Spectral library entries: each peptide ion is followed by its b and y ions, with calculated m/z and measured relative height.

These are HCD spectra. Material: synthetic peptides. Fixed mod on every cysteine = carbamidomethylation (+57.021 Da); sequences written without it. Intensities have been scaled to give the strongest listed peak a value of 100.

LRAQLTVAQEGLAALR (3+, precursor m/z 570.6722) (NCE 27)
175.119 5 y1
270.192 1 b2
288.203 8 y2
342.214 18 b6 2+
359.240 22 y3
391.748 17 b7 2+
427.266 21 b8 2+
429.246 7 y8 2+
430.277 46 y4
464.764 6 y9 2+
469.288 7 b4
491.296 9 b9 2+
543.361 16 y5
555.817 16 b10 2+
582.372 13 b5
584.328 8 b11 2+
600.383 100 y6
640.870 3 b12 2+
683.420 31 b6
729.425 67 y7
782.488 66 b7
853.525 40 b8
857.484 45 y8
928.521 26 y9
981.584 15 b9
1027.589 5 y10
1167.648 5 b11

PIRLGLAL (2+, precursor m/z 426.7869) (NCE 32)
132.102 62 y1
203.139 32 y2
211.144 2 b2
269.179 15 b5 2+
325.721 17 b6 2+
361.240 8 b7 2+
367.245 13 b3
480.329 3 b4
537.351 48 b5
642.430 31 y6
650.435 100 b6
721.472 62 b7
755.514 30 y7

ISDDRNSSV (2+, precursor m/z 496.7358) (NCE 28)
118.086 7 y1
201.123 15 b2
205.118 7 y2
394.680 2 b7 2+
438.196 2 b8 2+
562.294 3 y5
587.278 1 b5
677.321 14 y6
701.321 2 b6
788.353 8 b7
792.348 47 y7
875.385 11 b8
879.380 100 y8

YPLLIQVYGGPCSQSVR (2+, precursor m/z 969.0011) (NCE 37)
175.119 28 y1
261.123 73 b2
274.187 5 y2
361.219 7 y3
374.207 69 b3
487.292 43 b4
489.278 7 y4
576.310 8 y5
600.376 8 b5
728.434 7 b6
736.341 3 y6
827.503 2 b7
833.393 16 y7
890.415 24 y8
947.436 65 y9
1110.500 100 y10
1209.568 57 y11
1337.627 81 y12
1450.711 48 y13
1563.795 19 y14
1676.879 9 y15

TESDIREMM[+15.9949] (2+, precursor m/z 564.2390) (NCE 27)
166.053 19 y1
231.098 45 b2
297.094 3 y2
318.130 3 b3
433.157 4 b4
449.194 2 y7 2+
582.237 12 y4
695.321 22 y5
702.342 2 b6
810.348 13 y6
831.384 4 b7
897.380 100 y7
962.425 9 b8
1026.423 4 y8

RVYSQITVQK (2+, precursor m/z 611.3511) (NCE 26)
147.113 29 y1
275.171 40 y2
374.240 12 y3
419.240 3 b3
424.735 25 b7 2+
474.269 4 b8 2+
475.287 16 y4
588.372 3 y5
634.331 17 b5
747.415 36 b6
803.462 2 y7
848.462 43 b7
947.531 100 b8
966.525 3 y8
1065.594 3 y9
1075.589 58 b9

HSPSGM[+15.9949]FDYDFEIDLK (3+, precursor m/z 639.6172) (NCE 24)
147.113 8 y1
205.095 4 b4 2+
225.098 5 b2
260.197 15 y2
307.124 25 b6 2+
375.224 19 y3
380.658 5 b7 2+
382.713 7 y6 2+
409.183 7 b4
438.171 26 b8 2+
466.204 31 b5
488.308 18 y4
519.703 7 b9 2+
521.758 10 y8 2+
577.216 5 b10 2+
613.240 100 b6
617.350 30 y5
650.751 2 b11 2+
652.806 6 y10 2+
760.308 18 b7
764.419 60 y6
846.877 2 y14 2+
875.335 59 b8
879.446 78 y7
1038.399 5 b9
1042.509 68 y8
1153.426 15 b10
1157.536 24 y9
1304.604 10 y10

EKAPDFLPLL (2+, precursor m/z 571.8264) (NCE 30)
132.102 20 y1
245.186 16 y2
258.145 5 b2
329.182 8 b3
342.239 100 y3
449.737 18 b8 2+
455.323 9 y4
541.262 5 b5
688.330 10 b6
801.414 64 b7
898.467 3 b8
1011.551 13 b9

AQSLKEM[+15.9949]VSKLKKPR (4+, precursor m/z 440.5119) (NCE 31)
175.119 11 y1
200.103 18 b2
264.684 2 y4 2+
272.172 9 y2
287.135 1 b3
321.227 6 y5 2+
385.274 2 y6 2+
400.267 9 y3
428.790 7 y7 2+
453.943 23 y11 3+
478.324 5 y8 2+
491.638 13 y12 3+
520.648 100 y13 3+
528.362 14 y4
551.842 7 y9 2+
559.797 11 b10 2+
563.334 5 y14 3+
616.363 17 y10 2+
641.446 10 y5
680.411 21 y11 2+
736.953 1 y12 2+
769.541 2 y6
856.573 2 y7

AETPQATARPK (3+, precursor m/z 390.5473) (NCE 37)
147.113 22 y1
201.087 66 b2
244.166 41 y2
286.679 11 y5 2+
434.754 20 y8 2+
471.304 42 y4
572.352 71 y5
643.389 100 y6
771.447 78 y7

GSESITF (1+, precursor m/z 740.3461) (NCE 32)
145.061 63 b2
166.086 26 y1
267.134 81 y2
274.103 37 b3
361.135 100 b4
474.219 14 b5
575.267 19 b6